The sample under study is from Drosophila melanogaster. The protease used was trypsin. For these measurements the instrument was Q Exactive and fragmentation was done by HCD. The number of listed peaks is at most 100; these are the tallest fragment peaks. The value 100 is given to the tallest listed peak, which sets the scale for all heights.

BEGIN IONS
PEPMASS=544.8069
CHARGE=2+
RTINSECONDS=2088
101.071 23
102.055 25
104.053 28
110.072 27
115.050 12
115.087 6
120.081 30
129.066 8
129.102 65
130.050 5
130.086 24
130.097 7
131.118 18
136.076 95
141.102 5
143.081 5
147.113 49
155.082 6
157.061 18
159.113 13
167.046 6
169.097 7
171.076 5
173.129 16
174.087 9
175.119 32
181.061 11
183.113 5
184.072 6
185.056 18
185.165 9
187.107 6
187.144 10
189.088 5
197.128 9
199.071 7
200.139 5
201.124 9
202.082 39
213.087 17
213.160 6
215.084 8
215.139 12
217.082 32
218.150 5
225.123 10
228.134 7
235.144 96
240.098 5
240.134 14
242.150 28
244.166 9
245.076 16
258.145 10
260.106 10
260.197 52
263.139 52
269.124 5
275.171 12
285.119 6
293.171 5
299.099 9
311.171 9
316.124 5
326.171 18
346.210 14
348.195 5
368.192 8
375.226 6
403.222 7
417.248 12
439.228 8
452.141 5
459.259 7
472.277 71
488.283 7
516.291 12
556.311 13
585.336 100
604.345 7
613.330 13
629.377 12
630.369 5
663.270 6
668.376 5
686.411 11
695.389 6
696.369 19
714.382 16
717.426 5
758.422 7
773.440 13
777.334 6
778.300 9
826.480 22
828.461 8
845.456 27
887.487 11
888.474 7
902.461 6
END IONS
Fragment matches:
147.113	y1
218.150	y2
275.171	y3
346.210	y4
417.248	y5
488.283	y6
585.336	y7
293.171	y7²⁺
826.480	y9
263.139	b2
129.102	y1-H2O
130.086	y1-NH3
200.139	y2-H2O
201.124	y2-NH3
258.145	y3-NH3
696.369	y8-NH3
235.144	a2
240.134	internal-PAA
311.171	internal-PAAA
368.192	internal-QPAA
439.228	internal-PAAAGA
101.071	immonium Q
136.076	immonium Y
Best hit: YVLQPAAAGAK
Match confidence: 0.99
Modifications: none; Precursor error: -3.1 ppm; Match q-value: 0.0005; Precursor neutral mass: 1087.599 Da; Residues whose order the peaks leave open: Y1-V2, L3-Q4